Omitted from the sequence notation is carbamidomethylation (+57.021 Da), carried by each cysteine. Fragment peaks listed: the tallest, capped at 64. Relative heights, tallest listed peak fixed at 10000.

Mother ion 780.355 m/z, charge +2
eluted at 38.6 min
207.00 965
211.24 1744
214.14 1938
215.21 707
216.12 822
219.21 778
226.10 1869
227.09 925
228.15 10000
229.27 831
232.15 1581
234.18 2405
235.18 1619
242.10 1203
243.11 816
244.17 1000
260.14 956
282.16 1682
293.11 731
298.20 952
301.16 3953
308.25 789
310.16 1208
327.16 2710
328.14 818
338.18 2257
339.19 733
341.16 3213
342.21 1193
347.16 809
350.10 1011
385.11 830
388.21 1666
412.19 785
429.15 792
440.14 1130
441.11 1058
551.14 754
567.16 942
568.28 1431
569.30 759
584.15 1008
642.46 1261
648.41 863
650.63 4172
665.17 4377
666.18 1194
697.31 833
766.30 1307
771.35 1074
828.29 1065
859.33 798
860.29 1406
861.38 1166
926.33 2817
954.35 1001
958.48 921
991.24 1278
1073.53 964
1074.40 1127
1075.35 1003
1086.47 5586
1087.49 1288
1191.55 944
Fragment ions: y2 at 338.18; y4 at 568.28; y5 at 665.17; y6 at 766.30; y7 at 926.33; y8 at 1086.47; b2 at 228.15; b3 at 327.16; y4-NH3 at 551.14; b3-NH3 at 310.16; parent-H2O^2+ at 771.35; y5 iso1 at 666.18; y8 iso1 at 1087.49
Peptide call: INVFCCTPTEYR, 99%
Calculated monoisotopic mass: 1558.6908 Da
Cleavages seen: 8 of 11
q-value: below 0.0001
Protein match: Uncharacterized acyl--CoA ligase YtcI (ytcI, C0SPB0)
Neutral mass: 1558.695 Da

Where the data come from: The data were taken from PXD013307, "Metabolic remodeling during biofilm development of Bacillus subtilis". The sample was obtained from Bacillus subtilis subsp. subtilis NCIB 3610 = ATCC 6051 = DSM 10. Conditions of this sample: strain: NCIB 3610; material: pellicle biofilm cells; time: 28 h. The sample was digested using trypsin. Fragmentation mode: HCD. Low-resolution MS/MS; allow 0.5 m/z on fragment masses.